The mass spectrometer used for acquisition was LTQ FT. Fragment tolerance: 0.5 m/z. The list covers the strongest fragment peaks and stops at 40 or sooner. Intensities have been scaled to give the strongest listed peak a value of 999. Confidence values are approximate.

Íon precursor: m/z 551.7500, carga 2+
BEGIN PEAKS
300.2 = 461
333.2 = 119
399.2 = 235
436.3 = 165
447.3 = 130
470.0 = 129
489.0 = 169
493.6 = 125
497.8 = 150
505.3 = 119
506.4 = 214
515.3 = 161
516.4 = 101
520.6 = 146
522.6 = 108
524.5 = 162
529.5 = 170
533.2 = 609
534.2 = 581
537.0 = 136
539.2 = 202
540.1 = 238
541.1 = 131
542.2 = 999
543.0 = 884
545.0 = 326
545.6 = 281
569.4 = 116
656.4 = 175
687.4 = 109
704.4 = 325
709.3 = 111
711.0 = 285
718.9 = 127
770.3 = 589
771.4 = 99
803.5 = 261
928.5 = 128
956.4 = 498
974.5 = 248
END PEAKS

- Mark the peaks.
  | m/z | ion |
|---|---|
| 333.2 | y2 |
| 447.3 | y3 |
| 704.4 | y5 |
| 803.5 | y6 |
| 300.2 | b2 |
| 399.2 | b3 |
| 656.4 | b5 |
| 770.3 | b6 |
| 956.4 | b7 |
| 687.4 | y5-NH3 |
| 928.5 | a7 |
| 771.4 | b6 isotope |

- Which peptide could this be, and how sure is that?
  [Ammonia-loss]-C[Carbamidomethyl]RVPC[Carbamidomethyl]NWK
Confidence: confident, 99%

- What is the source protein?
  Midkine (MDK, P21741), residues 70 to 77.